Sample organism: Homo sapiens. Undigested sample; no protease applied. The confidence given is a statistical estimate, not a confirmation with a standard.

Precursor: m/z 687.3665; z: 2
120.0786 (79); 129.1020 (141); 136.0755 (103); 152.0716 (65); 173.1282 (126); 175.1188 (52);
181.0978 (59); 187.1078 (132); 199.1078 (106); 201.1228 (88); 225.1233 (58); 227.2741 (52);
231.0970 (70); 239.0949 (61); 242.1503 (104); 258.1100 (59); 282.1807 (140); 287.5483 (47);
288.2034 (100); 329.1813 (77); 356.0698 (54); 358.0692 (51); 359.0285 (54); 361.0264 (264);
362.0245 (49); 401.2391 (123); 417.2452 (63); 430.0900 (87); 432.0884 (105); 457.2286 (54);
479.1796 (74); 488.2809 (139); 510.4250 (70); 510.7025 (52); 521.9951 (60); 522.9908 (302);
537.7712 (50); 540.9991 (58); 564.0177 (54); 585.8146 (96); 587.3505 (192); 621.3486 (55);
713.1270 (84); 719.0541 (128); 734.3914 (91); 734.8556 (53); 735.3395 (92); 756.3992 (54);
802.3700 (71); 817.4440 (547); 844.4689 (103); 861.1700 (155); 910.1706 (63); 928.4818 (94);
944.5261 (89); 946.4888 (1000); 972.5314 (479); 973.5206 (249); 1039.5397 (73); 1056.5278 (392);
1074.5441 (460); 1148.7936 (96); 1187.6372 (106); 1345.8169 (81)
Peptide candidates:
1) VSIQEETVAELR: near certain, 99%
Modifications: none; Formula: C58H100N16O22; Monoisotopic mass: 1372.7198 Da; Backbone bonds with an ion: 9 of 11
Marked peaks: {"y1 +R": 175.1188, "y2 +L": 288.2034, "y3 +E": 417.2452, "y4 +A": 488.2809, "y5 +V": 587.3505, "y7 +ET": 817.4440, "y8 +E": 946.4888, "y9 +Q": 1074.5441, "y9++": 537.7712, "y10 +I": 1187.6372, "b2 +VS": 187.1078, "y8-H2O": 928.4818, "y9-H2O": 1056.5278, "b3-H2O": 282.1807, "SI-CO internal": 173.1282, "SI internal": 201.1228, "ET internal": 231.0970, "IQ internal": 242.1503, "QE internal": 258.1100, "SIQ internal": 329.1813}